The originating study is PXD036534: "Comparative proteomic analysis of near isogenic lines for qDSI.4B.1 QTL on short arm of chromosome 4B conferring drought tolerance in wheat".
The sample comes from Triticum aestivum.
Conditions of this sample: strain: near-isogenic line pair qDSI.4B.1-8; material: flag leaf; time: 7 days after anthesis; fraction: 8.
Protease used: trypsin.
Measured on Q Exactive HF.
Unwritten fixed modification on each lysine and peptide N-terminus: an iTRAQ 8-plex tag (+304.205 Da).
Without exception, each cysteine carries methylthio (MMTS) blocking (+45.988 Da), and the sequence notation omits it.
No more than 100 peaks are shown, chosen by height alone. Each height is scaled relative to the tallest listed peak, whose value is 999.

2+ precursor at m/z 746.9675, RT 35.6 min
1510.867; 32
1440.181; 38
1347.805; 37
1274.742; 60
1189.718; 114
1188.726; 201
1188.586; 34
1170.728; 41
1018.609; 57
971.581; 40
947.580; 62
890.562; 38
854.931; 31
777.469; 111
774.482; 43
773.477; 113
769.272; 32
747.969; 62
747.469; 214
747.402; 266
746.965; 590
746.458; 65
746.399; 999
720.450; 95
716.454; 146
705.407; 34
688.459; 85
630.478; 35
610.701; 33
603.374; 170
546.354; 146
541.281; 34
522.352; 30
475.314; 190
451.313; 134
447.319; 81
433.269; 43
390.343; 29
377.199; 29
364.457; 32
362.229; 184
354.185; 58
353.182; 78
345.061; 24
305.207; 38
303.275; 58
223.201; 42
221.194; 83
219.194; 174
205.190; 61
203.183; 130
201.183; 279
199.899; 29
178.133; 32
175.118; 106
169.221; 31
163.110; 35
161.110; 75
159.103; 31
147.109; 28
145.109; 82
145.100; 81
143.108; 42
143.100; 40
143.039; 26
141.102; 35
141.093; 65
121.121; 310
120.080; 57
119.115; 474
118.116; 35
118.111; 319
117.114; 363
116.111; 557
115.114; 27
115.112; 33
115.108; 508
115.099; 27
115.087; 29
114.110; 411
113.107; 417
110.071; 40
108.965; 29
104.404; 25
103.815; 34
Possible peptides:
- GLAGLGPTAK 99%
Molecular formula: C53[13C]14H117N17[15N]2O18
Calculated monoisotopic mass: 1491.9234 Da
Precursor error: -2.0 ppm
Share of listed intensity explained: 59%
Backbone bonds with an ion: 8 of 9
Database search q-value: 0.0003
Measured neutral mass: 1491.920 Da
Peak labels: 113.107 (reporter ion), 114.110 (reporter ion), 115.108 (reporter ion), 115.112 (reporter ion), 115.114 (reporter ion), 116.111 (reporter ion), 117.114 (reporter ion), 118.111 (reporter ion), 118.116 (reporter ion), 119.115 (reporter ion), 121.121 (reporter ion), 362.229 (b(1)), 447.319 (a(2)), 451.313 (y(1)), 475.314 (b(2)), 522.352 (y(2)), 546.354 (b(3)), 603.374 (b(4)), 688.459 (a(5)), 716.454 (b(5)), 720.450 (y(4)), 746.965 (parent++), 747.469 (parent++ 13C), 747.969 (parent++ 13C2), 773.477 (b(6)), 774.482 (b(6) 13C), 777.469 (y(5)), 890.562 (y(6)), 947.580 (y(7)), 971.581 (b(8)), 1018.609 (y(8))